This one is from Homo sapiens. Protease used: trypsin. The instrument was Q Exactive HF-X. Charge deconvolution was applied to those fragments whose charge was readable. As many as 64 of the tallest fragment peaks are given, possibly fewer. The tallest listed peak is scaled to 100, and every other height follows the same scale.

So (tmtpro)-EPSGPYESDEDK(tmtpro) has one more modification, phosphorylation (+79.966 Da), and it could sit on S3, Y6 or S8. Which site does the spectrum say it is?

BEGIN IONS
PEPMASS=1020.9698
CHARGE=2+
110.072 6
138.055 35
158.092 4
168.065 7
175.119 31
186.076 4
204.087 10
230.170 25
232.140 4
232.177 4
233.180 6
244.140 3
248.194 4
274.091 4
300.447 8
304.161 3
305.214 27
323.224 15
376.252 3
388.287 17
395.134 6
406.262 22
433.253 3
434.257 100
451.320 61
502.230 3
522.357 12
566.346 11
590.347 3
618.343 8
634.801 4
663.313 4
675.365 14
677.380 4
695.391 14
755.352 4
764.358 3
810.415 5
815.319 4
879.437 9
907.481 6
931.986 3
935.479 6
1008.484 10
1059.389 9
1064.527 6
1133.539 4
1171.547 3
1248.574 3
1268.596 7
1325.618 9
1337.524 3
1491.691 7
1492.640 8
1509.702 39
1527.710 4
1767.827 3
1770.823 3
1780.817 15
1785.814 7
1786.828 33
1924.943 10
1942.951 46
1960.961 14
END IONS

Putting the modification on S8 matches b6 at 935.479 and b7 at 1064.527; putting it on Y6 does not. Agreement with b3 at 618.343, b4 at 675.365 and b6 at 935.479 is found for S8 but not for S3. The site turns out to be S8: (tmtpro)-EPSGPYES(ph)DEDK(tmtpro).

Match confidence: confident, 99%
Fragment assignments: 434.257 [b1]; 451.320 [y1]; 1509.702 [y11-H3PO4]; 305.214 [cleaved tag]; 406.262 [a1]; 695.391 [y3]; 675.365 [b4]; 566.346 [y2]; 1008.484 [y6-H3PO4]; 1325.618 [y9-H3PO4]; 879.437 [y5-H3PO4]; 618.343 [b3]; 1492.640 [b11-H3PO4]; 1268.596 [y8-H3PO4]; 935.479 [b6]; 907.481 [a6]; 1064.527 [b7]; 810.415 [y4]; 755.352 [y11-H3PO4 2+]; 1133.539 [b8-H3PO4]; 677.380 [y3-H2O]; 663.313 [y9-H3PO4 2+]; 634.801 [y8-H3PO4 2+]; 1248.574 [b9-H3PO4]; 1171.547 [y7-H3PO4]; 502.230 [internal PSGPY]; 590.347 [a3]